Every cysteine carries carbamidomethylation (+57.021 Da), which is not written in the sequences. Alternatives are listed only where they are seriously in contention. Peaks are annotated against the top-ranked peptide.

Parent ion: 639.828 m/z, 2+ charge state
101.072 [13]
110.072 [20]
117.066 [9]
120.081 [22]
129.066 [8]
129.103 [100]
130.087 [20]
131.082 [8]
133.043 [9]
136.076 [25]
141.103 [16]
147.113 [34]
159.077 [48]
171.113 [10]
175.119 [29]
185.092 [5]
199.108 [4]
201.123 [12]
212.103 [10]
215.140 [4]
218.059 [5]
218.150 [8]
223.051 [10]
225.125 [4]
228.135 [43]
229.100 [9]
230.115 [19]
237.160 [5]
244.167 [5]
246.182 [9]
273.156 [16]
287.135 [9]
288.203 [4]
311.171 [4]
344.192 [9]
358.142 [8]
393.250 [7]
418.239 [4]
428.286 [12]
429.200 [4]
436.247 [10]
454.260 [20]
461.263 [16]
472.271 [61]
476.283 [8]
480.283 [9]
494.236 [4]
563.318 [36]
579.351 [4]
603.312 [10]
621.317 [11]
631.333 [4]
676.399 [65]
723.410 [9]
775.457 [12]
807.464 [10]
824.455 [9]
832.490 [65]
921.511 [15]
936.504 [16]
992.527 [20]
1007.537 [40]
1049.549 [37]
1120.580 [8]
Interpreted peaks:
175.119	y1 +R
288.203	y2 +L
476.283	y4 +ST
563.318	y5 +S
676.399	y6 +L
832.490	y8 +GV
992.527	y9 +C
1049.549	y10 +G
1120.580	y11 +A
159.077	b2 +TG
230.115	b3 +A
287.135	b4 +G
212.103	b3-H2O
131.082	a2
133.043	immonium C(cam)
First choice: TGAGCGVLSSTLR (confident, 99%)
Modified residues: only the fixed ones
Calculated monoisotopic mass: 1277.6398 Da
Intensity explained: 34%
Order not fixed by the main ion series: T1-G2, G6-V7, S10-T11

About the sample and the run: Species: Homo sapiens. Acquired with HCD fragmentation.